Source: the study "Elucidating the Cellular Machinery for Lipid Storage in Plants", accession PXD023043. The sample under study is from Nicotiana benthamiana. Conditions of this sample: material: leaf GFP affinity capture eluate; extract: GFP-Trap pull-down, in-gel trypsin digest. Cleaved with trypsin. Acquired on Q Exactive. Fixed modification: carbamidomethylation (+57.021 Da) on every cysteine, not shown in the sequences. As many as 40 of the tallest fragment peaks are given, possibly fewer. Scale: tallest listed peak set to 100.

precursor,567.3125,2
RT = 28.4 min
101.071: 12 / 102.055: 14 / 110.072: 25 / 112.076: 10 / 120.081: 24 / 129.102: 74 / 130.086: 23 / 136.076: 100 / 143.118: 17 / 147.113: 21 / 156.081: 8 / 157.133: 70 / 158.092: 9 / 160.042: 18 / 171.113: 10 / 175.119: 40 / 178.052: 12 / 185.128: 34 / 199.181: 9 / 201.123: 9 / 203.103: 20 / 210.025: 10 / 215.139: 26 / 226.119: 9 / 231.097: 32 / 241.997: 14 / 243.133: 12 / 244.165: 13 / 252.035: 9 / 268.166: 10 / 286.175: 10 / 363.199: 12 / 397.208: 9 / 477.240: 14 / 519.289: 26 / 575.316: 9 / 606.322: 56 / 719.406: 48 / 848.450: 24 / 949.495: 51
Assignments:
- y1+ +R, 175.119
- y3+ +TS, 363.199
- y5+ +GV, 519.289
- y6+ +S, 606.322
- y7+ +L, 719.406
- y8+ +E, 848.450
- y9+ +T, 949.495
- b2+ +AI, 185.128
- b3+ +T, 286.175
- y1-NH3+, 158.092
- b3-H2O+, 268.166
- b4-H2O+, 397.208
- a2+, 157.133
- int(LS), 201.123
- int(TE-CO), 203.103
- int(IT), 215.139
- int(TE), 231.097
- int(EL), 243.133
- E immonium, 102.055
Top candidate: AITELSGVTSR, 99%
Modifications: none | Elemental formula: C47H84N14O18 | Monoisotopic mass: 1132.6088 Da | Mass error: +1.4 ppm | Intensity explained: 54% | Backbone bonds with an ion: 7 of 10 | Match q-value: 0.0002 | Observed mass: 1132.610 Da